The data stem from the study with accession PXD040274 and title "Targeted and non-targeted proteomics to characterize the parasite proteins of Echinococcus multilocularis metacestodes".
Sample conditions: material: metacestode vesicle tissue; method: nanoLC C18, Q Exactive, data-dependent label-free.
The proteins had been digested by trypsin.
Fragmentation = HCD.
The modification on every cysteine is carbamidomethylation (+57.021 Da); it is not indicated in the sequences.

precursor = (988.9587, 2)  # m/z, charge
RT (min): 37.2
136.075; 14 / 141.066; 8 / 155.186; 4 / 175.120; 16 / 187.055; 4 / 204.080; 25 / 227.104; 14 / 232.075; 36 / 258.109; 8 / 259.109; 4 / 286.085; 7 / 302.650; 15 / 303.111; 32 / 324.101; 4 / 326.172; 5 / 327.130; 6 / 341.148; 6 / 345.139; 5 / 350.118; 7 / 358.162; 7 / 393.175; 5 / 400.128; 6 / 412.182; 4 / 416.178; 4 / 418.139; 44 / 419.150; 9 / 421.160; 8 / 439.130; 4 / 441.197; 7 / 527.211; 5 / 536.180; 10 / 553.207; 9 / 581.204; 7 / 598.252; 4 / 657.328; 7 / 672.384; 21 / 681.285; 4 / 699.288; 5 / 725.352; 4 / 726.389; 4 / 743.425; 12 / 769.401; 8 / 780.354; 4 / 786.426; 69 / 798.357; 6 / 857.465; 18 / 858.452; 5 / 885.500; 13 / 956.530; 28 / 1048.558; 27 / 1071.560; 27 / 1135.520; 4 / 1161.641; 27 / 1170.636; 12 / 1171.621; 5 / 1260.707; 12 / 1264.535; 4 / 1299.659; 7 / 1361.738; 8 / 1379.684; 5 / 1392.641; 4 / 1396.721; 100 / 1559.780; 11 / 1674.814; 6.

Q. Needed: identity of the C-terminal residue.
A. It is arginine (R).

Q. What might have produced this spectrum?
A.
* CAADYPEVDVNAPTWIR	99%

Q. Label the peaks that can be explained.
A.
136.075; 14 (immonium Y) / 141.066; 8 (?) / 155.186; 4 (?) / 175.120; 16 (y1) / 187.055; 4 (?) / 204.080; 25 (a2) / 227.104; 14 (int. PE) / 232.075; 36 (b2) / 258.109; 8 (int. AAD) / 259.109; 4 (?) / 286.085; 7 (?) / 302.650; 15 (?) / 303.111; 32 (b3) / 324.101; 4 (?) / 326.172; 5 (int. PEV) / 327.130; 6 (?) / 341.148; 6 (?) / 345.139; 5 (?) / 350.118; 7 (?) / 358.162; 7 (?) / 393.175; 5 (?) / 400.128; 6 (b4-H2O) / 412.182; 4 (?) / 416.178; 4 (?) / 418.139; 44 (b4) / 419.150; 9 (?) / 421.160; 8 (?) / 439.130; 4 (?) / 441.197; 7 (int. PEVD) / 527.211; 5 (?) / 536.180; 10 (?) / 553.207; 9 (a5) / 581.204; 7 (b5) / 598.252; 4 (?) / 657.328; 7 (?) / 672.384; 21 (y5) / 681.285; 4 (?) / 699.288; 5 (?) / 725.352; 4 (?) / 726.389; 4 (y6-NH3) / 743.425; 12 (y6) / 769.401; 8 (?) / 780.354; 4 (?) / 786.426; 69 (?) / 798.357; 6 (?) / 857.465; 18 (y7) / 858.452; 5 (?) / 885.500; 13 (?) / 956.530; 28 (y8) / 1048.558; 27 (?) / 1071.560; 27 (y9) / 1135.520; 4 (?) / 1161.641; 27 (?) / 1170.636; 12 (y10) / 1171.621; 5 (?) / 1260.707; 12 (?) / 1264.535; 4 (?) / 1299.659; 7 (y11) / 1361.738; 8 (?) / 1379.684; 5 (y12-NH3) / 1392.641; 4 (?) / 1396.721; 100 (y12) / 1559.780; 11 (y13) / 1674.814; 6 (y14).
Further peaks fit a co-eluting peptide: EATGADATVIYVPPQFAAR, charge 2, m/z 989.01; its peaks: 786.426 = y7, 885.500 = y8, 1048.558 = y9, 1161.641 = y10, 1260.707 = y11